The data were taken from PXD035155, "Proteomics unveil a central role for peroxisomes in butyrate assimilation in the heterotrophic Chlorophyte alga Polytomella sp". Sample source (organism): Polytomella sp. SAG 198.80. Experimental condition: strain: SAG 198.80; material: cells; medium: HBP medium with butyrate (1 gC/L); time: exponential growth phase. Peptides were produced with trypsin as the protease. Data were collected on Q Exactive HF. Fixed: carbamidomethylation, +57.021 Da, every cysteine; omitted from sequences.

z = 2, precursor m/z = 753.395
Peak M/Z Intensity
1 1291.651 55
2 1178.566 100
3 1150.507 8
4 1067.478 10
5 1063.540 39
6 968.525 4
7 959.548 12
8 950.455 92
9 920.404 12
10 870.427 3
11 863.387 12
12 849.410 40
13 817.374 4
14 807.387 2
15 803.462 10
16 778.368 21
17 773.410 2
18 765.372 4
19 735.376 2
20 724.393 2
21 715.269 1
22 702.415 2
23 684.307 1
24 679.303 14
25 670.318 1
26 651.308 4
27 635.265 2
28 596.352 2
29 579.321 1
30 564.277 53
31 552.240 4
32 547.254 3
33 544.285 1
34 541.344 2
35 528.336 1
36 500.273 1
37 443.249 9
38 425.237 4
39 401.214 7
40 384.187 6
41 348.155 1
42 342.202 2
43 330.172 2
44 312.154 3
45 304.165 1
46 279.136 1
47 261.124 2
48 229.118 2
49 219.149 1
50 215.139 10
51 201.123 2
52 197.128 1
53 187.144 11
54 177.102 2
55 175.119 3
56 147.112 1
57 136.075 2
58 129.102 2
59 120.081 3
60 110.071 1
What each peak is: y1 (175.119) | y2 (304.165) | y3 (401.214) | y4 (564.277) | y5 (679.303) | y6 (778.368) | y7 (849.410) | y8 (950.455) | y9 (1063.540) | y10 (1178.566) | y11 (1291.651) | b2 (215.139) | b4 (443.249) | y3-NH3 (384.187) | y4-NH3 (547.254) | b2-H2O (197.128) | b4-H2O (425.237) | a2 (187.144) | internal ID-CO (201.123) | internal ID (229.118) | internal YP (261.124) | internal LID (342.202) | imm(Y) (136.075)
Proposed peptide: TLIDITAVDYPER (prob. 0.99)
Explained intensity: 79%; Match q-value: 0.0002; Source protein: NADH:ubiquinone oxidoreductase 30kDa subunit domain-containing protein (PPAR00522_LOCUS17998, A0A7S0VFV2); Position in protein: 112-124; Measured neutral mass: 1504.775 Da